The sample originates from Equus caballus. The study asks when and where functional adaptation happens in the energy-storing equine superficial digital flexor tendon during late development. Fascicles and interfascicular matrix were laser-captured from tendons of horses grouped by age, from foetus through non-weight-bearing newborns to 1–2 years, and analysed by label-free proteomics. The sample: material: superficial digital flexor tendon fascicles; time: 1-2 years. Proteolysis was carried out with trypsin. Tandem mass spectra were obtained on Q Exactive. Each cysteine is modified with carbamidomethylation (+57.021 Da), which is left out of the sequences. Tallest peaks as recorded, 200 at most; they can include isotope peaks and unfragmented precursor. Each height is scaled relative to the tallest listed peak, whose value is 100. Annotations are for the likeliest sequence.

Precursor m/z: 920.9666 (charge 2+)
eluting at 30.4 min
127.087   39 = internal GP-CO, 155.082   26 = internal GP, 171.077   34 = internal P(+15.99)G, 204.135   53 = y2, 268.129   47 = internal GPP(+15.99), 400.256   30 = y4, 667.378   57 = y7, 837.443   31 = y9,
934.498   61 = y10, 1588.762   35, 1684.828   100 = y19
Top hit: VGPP(+15.99)GPSGNAGPP(+15.99)GPP(+15.99)GPVGK
Match confidence: 0.30
Measured neutral mass: 1839.919 Da